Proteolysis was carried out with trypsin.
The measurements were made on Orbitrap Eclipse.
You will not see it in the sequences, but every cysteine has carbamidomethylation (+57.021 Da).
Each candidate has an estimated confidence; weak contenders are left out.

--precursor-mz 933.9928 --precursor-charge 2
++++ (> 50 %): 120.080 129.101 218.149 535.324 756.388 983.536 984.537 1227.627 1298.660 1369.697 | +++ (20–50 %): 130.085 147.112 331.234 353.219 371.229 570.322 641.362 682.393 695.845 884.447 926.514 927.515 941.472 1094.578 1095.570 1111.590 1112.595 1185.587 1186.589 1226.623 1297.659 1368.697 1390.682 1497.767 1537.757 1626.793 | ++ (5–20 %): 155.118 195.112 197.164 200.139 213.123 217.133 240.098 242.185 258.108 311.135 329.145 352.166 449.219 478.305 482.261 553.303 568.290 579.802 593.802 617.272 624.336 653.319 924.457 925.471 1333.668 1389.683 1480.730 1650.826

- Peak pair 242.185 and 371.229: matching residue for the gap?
  Observed 129.044, residue mass 129.043, matched to glutamate (E).

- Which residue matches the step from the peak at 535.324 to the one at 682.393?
  With a residue mass of 147.068, phenylalanine (F) matches the gap of 147.069.

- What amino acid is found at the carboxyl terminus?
  Residue: lysine (K).

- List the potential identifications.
  KLEQAADQGPFFGFIAK
Chance of being right: 99%
Next best: nothing close

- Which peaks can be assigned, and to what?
  147.112 y_1; 218.149 y_2; 331.234 y_3; 478.305 y_4; 535.324 y_5; 682.393 y_6; 926.514 y_8; 983.536 y_9; 1111.590 y_10; 1226.623 y_11; 1297.659 y_12; 1368.697 y_13; 242.185 b_2; 371.229 b_3; 570.322 b_5; 641.362 b_6; 756.388 b_7; 884.447 b_8; 941.472 b_9; 1185.587 b_11; 1389.683 b_13; 129.101 y_1-H2O; 130.085 y_1-NH3; 200.139 y_2-H2O; 1094.578 y_10-NH3; 353.219 b_3-H2O; 482.261 b_4-NH3; 553.303 b_5-NH3; 624.336 b_6-NH3; 925.471 precursor-NH3²⁺; 240.098 int(EQ-H2O); 258.108 int(EQ); 311.135 int(EQA-H2O); 329.145 int(EQA); 352.166 int(FFG); 449.219 int(GPFF); 120.080 imm F; 927.515 y_8 isotope; 984.537 y_9 isotope